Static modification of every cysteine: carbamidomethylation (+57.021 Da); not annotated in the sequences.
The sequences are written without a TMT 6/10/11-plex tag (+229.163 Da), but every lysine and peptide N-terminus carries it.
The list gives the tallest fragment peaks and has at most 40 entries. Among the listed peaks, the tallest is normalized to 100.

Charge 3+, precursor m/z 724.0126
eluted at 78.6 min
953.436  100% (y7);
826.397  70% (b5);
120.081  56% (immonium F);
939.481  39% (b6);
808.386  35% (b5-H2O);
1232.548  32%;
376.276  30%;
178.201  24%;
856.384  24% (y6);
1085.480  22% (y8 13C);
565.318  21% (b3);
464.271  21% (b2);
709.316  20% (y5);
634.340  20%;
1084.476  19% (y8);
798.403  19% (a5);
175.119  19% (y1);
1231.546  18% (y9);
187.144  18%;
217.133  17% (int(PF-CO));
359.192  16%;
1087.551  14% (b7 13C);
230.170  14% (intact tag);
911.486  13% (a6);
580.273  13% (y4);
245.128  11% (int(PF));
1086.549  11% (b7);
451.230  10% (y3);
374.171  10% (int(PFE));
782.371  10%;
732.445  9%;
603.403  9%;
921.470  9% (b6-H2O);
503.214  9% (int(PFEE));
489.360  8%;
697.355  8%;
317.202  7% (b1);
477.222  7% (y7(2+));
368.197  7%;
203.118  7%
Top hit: SFTCTLFMPFEEFER (0.99)
PTMs: only the fixed ones | Chemical formula: C97[13C]4H145N20[15N]O28S2 | Theoretical neutral mass: 2169.0114 Da | Bonds covered: 12 of 14 | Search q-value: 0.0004 | Source protein: Kynurenine 3-monooxygenase (Kmo, Q91WN4) | Precursor neutral mass: 2169.016 Da | Order not shown by the fragments: C4-T5, F13-E14

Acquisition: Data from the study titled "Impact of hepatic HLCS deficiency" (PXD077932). Derived from Mus musculus. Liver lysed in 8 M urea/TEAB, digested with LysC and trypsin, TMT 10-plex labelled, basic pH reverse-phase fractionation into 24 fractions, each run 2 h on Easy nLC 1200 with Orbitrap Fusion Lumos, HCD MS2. The sample: run type: fraction series; material: liver; genotype: Hlcs floxed; time: 24 h fasted; tmt mix: eGFP-injected control and iCre-injected Hlcs liver knockout; fraction: 9. The protease here was trypsin. Fragmentation by HCD; spectra measured on Orbitrap Fusion Lumos.